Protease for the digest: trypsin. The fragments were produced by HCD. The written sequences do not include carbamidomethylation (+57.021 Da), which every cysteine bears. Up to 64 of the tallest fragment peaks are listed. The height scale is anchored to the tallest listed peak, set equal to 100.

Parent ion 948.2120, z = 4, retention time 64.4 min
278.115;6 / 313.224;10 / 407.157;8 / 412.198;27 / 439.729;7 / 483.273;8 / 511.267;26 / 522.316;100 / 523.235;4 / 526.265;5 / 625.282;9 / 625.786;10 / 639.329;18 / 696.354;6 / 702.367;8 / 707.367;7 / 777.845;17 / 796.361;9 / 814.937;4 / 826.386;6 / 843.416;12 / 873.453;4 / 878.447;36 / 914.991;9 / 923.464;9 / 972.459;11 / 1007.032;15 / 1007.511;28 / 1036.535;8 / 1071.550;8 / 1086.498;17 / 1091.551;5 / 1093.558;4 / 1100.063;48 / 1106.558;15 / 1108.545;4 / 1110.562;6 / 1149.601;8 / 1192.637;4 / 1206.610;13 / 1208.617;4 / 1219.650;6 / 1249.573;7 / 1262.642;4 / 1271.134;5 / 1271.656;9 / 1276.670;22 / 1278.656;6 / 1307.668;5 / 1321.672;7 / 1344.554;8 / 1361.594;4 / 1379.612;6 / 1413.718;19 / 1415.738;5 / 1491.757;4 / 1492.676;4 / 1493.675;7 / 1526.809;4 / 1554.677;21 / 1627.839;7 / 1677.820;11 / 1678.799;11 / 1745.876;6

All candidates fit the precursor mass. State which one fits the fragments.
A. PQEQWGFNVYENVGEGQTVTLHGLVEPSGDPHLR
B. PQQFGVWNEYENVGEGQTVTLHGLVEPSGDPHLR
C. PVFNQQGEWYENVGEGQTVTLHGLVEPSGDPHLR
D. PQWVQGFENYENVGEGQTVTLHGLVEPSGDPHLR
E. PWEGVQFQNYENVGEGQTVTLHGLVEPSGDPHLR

Answer: D
b and y ion matches: 19 for A, 20 for B, 19 for C, 25 for D and 20 for E.

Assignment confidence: 0.99
Ion assignments: 278.115 (internal NY), 407.157 (internal ENY), 412.198 (b3), 439.729 (y8++), 483.273 (a4), 511.267 (b4), 522.316 (y4), 639.329 (b5), 696.354 (b6), 707.367 (y13++), 826.386 (b7-NH3), 843.416 (b7), 878.447 (y8), 972.459 (b8), 1007.032 (y19++), 1071.550 (y20++), 1086.498 (b9), 1091.551 (y21-NH3++), 1100.063 (y21++), 1106.558 (y10), 1149.601 (y22++), 1206.610 (y23++), 1219.650 (y11), 1249.573 (b10), 1262.642 (y24-NH3++), 1271.134 (y24++), 1276.670 (y12), 1361.594 (b11-NH3), 1413.718 (y13), 1492.676 (b12), 1493.675 (b12 iso1), 1526.809 (y14), 1627.839 (y15)